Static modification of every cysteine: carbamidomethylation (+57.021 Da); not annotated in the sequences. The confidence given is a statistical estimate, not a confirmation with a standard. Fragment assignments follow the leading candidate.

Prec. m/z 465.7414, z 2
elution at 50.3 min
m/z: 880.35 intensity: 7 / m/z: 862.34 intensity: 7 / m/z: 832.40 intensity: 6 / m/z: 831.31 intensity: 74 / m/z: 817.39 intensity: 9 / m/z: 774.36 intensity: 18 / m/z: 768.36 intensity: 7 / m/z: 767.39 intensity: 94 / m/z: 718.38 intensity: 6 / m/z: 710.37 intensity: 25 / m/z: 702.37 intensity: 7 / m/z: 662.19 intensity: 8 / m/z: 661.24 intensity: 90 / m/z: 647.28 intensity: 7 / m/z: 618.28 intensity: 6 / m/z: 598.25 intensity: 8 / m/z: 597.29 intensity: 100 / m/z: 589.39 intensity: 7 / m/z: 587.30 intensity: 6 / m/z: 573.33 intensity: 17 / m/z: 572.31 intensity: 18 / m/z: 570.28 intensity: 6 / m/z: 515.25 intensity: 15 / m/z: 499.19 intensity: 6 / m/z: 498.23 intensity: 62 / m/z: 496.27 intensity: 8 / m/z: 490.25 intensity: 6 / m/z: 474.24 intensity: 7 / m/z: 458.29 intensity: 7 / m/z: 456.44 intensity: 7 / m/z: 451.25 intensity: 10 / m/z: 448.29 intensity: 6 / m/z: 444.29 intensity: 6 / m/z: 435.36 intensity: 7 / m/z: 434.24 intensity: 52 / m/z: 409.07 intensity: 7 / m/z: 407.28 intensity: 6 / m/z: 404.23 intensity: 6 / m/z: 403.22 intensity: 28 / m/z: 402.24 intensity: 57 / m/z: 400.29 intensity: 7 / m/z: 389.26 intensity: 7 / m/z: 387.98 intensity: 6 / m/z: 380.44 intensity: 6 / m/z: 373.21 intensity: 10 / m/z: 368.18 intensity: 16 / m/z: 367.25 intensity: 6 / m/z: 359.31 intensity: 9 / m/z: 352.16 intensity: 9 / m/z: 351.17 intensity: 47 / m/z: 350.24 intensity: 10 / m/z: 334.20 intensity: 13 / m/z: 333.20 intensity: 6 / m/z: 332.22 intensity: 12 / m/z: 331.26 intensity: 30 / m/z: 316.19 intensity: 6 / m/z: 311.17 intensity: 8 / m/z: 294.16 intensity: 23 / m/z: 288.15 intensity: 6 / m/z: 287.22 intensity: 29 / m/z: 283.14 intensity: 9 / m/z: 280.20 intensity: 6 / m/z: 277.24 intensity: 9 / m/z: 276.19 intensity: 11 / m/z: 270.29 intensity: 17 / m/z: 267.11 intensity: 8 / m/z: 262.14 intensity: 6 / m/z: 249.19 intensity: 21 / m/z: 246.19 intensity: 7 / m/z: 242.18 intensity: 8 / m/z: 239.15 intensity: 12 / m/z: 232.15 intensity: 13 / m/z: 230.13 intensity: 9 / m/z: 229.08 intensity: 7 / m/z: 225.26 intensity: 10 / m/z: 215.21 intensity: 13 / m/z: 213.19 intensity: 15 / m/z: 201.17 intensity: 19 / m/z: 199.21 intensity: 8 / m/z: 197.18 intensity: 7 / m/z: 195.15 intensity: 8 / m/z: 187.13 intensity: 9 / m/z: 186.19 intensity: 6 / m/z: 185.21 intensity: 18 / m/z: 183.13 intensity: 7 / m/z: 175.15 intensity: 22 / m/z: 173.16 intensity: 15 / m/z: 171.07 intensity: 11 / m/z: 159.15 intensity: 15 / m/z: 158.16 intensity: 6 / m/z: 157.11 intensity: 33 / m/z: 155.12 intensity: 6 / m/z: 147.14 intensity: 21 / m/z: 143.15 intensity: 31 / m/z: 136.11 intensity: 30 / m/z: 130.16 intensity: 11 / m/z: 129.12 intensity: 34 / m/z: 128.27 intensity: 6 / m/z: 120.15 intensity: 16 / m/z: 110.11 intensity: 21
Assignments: 661.24 y5 | 831.31 y7 | 498.23 y4 | 351.17 y3 | 129.12 a2 | 157.11 b2 | 331.26 y5²⁺ | 136.11 imm. Y | 294.16 y2 | 147.14 y1 | 774.36 y6 | 270.29 b3 | 120.15 imm. F | 276.19 y2-H2O | 352.16 y3+i | 242.18 a3 | 662.19 y5+i | 499.19 y4+i | 832.40 y7+i
Peptide call: VGIYFGM[Oxidation]K
Chance of being right: 99%
Modified residues: oxidation on M7 | Formula: C44H67N9O11S | Precursor mass error: +0.2 ppm | Bonds covered: 7 of 7 | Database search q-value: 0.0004 | Measured neutral mass: 929.468 Da

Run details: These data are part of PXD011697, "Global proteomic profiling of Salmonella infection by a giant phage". Sample: Salmonella phage SPN3US. Sample conditions: material: cells; medium: M9CA medium with glucose. Digested with trypsin. The experiment used Orbitrap Fusion Lumos as its mass spectrometer. The fragment scans are low resolution (about ±0.5 m/z).